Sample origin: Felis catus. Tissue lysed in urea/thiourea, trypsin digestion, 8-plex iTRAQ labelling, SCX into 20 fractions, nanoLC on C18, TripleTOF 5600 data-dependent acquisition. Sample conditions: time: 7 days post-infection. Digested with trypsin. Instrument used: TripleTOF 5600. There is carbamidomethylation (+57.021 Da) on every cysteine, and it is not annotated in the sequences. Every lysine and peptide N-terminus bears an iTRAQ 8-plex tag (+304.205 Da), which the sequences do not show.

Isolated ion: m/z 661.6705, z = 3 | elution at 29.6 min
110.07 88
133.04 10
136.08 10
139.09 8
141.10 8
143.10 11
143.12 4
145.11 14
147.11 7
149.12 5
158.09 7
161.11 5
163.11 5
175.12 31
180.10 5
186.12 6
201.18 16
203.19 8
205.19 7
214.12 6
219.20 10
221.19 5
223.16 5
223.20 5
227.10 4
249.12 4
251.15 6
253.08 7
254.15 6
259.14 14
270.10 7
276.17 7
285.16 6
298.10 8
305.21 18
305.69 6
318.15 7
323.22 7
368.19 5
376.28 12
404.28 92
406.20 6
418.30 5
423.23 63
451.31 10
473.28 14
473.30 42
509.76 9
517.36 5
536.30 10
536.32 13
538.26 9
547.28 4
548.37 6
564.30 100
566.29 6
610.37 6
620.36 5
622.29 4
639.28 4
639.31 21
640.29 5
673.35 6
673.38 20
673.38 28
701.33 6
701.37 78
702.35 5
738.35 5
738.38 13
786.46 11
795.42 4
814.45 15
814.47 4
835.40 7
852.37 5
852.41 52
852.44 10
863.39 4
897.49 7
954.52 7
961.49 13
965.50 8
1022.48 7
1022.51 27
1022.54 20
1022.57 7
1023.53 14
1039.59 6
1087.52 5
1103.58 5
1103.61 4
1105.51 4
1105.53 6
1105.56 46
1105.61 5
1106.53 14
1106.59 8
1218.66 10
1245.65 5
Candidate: VCHLM[Oxidation]GINVTDFTR, probability 99%
Mods: oxidation on M5; Elemental formula: C78[13C]7H139N24[15N]O25S2; Precursor mass error: -6.2 ppm; Explained intensity: 62%; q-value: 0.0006; Organism: Felis catus; Precursor neutral mass: 1981.990 Da; Order not fixed by the main ion series: none
Matched peaks: 110.07 -> imm(H), 133.04 -> imm(C(cam)), 158.09 -> y1-NH3+, 175.12 -> y1+, 186.12 -> NV-CO internal, 214.12 -> NV internal, 249.12 -> FT internal, 259.14 -> y2-NH3+, 276.17 -> y2+, 285.16 -> GIN internal, 305.21 -> tag ion, 318.15 -> LM[Oxidation]G internal, 376.28 -> a1+, 404.28 -> b1+, 406.20 -> y3-NH3+, 423.23 -> y3+, 509.76 -> b6++, 536.32 -> a2+, 538.26 -> y4+, 564.30 -> b2+, 566.29 -> b7++, 622.29 -> y5-NH3+, 639.31 -> y5+, 673.38 -> a3+, 701.37 -> b3+, 738.38 -> y6+, 786.46 -> a4+, 814.45 -> b4+, 835.40 -> y7-NH3+, 852.41 -> y7+, 897.49 -> b5-CH4SO+, 961.49 -> b5+, 965.50 -> y8+, 1022.54 -> y9+, 1105.56 -> y10-CH4SO+, 1245.65 -> b8+